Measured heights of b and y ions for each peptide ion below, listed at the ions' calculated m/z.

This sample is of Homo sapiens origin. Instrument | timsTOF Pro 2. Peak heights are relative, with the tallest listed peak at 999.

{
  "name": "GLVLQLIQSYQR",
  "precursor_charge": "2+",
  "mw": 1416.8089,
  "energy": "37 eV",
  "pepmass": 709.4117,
  "Mz": [270.181,303.178,383.265,466.241,511.324,553.273,624.408,681.331,737.492,794.416,865.551,907.500,1035.558,1148.642,1247.711],
  "abundance": [536,355,512,409,530,445,427,445,156,692,283,596,999,319,301],
  "label": ["b3","y2","b4","y3","b5","y4","b6","y5","b7","y6","b8","y7","y8","y9","y10"]
}

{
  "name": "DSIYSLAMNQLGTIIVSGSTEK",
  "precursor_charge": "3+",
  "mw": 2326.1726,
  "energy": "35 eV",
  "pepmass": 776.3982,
  "Mz": [377.203,479.214,608.289,679.330,707.357,723.894,820.441,933.525,1091.594,1123.509,1204.678],
  "abundance": [616,420,504,252,205,999,560,327,308,243,215],
  "label": ["y3","b4","y6","b6","y7","y14^2+","y8","y9","y11","b10","y12"]
}

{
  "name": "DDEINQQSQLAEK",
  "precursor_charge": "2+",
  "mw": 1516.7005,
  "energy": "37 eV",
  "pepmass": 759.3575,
  "Mz": [347.193,360.104,473.188,588.335,675.367,715.289,803.426,931.484,1045.527,1158.611],
  "abundance": [584,688,843,688,493,402,791,636,999,246],
  "label": ["y3","b3","b4","y5","y6","b6","y7","y8","y9","y10"]
}

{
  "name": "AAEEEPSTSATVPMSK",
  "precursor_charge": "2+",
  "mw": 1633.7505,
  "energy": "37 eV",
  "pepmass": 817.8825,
  "Mz": [401.167,462.238,530.209,561.307,662.354,815.342,820.423,902.374,1008.503,1074.459,1105.556,1173.527],
  "abundance": [999,913,617,468,546,328,593,195,382,320,406,156],
  "label": ["b4","y4","b5","y5","y6","b8","y8","b9","y10","b11","y11","b12"]
}

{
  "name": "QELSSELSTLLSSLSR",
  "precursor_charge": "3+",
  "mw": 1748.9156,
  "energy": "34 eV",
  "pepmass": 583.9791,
  "Mz": [371.193,375.235,462.267,549.299,662.383,674.299,874.415,876.515],
  "abundance": [999,536,975,402,329,621,256,451],
  "label": ["b3","y3","y4","y5","y6","b6","b8","y8"]
}

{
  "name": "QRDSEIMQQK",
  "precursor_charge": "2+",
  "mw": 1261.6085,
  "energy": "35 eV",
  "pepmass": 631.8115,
  "Mz": [275.171,400.194,487.226,534.270,616.269,647.354,729.353,860.393,863.429,988.452,1116.510,1134.557],
  "abundance": [360,82,171,247,999,392,658,658,341,164,70,215],
  "label": ["y2","b3","b4","y4","b5","y5","b6","b7","y7","b8","b9","y9"]
}

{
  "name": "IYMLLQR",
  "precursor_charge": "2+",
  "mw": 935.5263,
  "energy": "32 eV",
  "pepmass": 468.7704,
  "Mz": [277.155,303.178,408.195,416.262,529.346,660.386,823.449],
  "abundance": [999,340,350,609,649,879,819],
  "label": ["b2","y2","b3","y3","y4","y5","y6"]
}

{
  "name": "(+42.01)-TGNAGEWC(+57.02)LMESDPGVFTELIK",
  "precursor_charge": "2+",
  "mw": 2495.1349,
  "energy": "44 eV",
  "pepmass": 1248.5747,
  "Mz": [373.281,386.167,443.188,572.231,603.371,750.440,758.310,918.341,1003.582,1031.425,1118.609,1205.641,1291.508,1334.684,1378.540,1465.724,1493.567],
  "abundance": [682,257,383,347,203,670,191,257,999,311,550,138,688,287,467,275,132],
  "label": ["y3","b4","b5","b6","y5","y6","b7","b8","y9","b9","y10","y11","b11","y12","b12","y13","b13"]
}

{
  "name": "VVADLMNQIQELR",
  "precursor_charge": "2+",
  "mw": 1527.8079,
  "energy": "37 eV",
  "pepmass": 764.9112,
  "Mz": [385.208,417.246,498.292,545.304,629.333,658.388,743.376,786.447,871.434,900.490,1031.530,1144.614,1259.641,1330.678],
  "abundance": [789,588,781,437,403,529,520,672,445,999,369,84,92,772],
  "label": ["b4","y3","b5","y4","b6","y5","b7","y6","b8","y7","y8","y9","y10","y11"]
}

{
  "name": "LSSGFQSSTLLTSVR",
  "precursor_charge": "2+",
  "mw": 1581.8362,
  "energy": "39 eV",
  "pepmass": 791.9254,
  "Mz": [361.219,462.267,492.245,575.351,620.304,707.336,789.483,876.515,963.547,1091.605,1121.584,1222.631,1238.674,1295.695],
  "abundance": [200,131,69,144,206,518,362,312,999,112,281,400,112,181],
  "label": ["y3","y4","b5","y5","b6","b7","y7","y8","y9","y10","b11","b12","y11","y12"]
}

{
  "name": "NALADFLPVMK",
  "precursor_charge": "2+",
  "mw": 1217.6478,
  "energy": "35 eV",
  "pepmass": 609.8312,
  "Mz": [278.153,299.171,474.274,587.359,734.427,842.441,849.454,920.491,1033.575],
  "abundance": [452,444,580,999,572,162,478,171,709],
  "label": ["y2","b3","y4","y5","y6","b8","y7","y8","y9"]
}

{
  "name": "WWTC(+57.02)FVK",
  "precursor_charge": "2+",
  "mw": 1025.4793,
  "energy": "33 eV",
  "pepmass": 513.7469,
  "Mz": [393.250,474.214,553.280,634.244,654.328,840.407,880.381],
  "abundance": [999,329,779,280,878,445,269],
  "label": ["y3","b3","y4","b4","y5","y6","b6"]
}

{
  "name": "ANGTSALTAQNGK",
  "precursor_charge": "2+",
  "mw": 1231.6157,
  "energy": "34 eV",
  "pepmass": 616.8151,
  "Mz": [318.177,446.236,517.273,618.321,716.357,731.405,787.394,802.442,889.474,990.521,1047.543],
  "abundance": [591,419,591,784,999,913,569,483,677,494,376],
  "label": ["y3","y4","y5","y6","b8","y7","b9","y8","y9","y10","y11"]
}